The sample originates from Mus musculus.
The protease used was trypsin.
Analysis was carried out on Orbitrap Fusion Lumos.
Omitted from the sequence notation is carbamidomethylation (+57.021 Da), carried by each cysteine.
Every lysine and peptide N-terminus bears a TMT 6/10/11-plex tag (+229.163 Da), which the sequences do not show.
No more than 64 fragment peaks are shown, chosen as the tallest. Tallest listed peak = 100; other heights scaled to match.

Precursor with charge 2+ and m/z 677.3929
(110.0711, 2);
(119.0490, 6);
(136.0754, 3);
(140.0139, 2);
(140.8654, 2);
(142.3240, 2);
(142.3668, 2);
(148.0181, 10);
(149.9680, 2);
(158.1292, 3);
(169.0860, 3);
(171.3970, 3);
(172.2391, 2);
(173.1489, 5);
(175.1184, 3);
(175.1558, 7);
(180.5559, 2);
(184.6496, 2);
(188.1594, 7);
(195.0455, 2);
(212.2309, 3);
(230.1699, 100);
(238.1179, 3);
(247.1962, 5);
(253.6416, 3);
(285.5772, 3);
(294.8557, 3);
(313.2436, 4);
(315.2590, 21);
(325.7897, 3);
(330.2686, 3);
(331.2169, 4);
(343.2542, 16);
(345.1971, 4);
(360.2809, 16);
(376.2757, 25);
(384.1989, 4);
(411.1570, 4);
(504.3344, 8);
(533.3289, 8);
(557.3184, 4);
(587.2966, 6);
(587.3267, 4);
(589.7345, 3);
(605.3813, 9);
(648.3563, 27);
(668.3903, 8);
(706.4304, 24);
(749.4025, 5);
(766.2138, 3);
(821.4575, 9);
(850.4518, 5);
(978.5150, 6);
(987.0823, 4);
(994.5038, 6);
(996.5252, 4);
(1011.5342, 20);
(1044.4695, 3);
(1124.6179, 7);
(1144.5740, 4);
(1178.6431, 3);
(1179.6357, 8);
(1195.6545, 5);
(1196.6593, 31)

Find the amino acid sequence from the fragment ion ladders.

The precursor has m/z 677.3929 and charge 2+, which gives a neutral mass of 1352.771 Da.

y series, read from the C-terminus, beginning at water plus a proton (19.018):
y1 376.2757: +357.2579 = K(+229.16)
y2 504.3344: +128.0587 = Q
y3 605.3813: +101.0469 = T
y4 706.4304: +101.0491 = T
y5 821.4575: +115.0271 = D
y6 1011.5342: +190.0767 = W(+3.99)
What remains between the final y ion and the whole peptide (MH+)? 342.24 = L/I with the terminal +229.16

b series, read from the N-terminus, starting from a proton (1.007):
b1 343.2542: +342.2469 = L/I with the terminal +229.16
b2 533.3289: +190.0747 = W(+3.99)
b3 648.3563: +115.0274 = D
b4 749.4025: +101.0462 = T
b5 850.4518: +101.0493 = T
b6 978.5150: +128.0632 = Q
The gap from the last b ion to the whole peptide (MH+, less water) is 357.25, which corresponds to K(+229.16)

So the match is IW(+3.99)DTTQK, and its mass works out to 1352.771 Da. The steps do not tell L from I, so the letters chosen there are not shown by the ladders.

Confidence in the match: high, 90%
Peak identities: intact tag 230.17, b3 648.36, y1 376.28, y4 706.43, a1 315.26, y6 1011.53, b1 343.25, y5 821.46, y3 605.38, y2 504.33, b2 533.33, p-H2O++ 668.39, y6-NH3 994.50, b6 978.52, b5 850.45, b4 749.40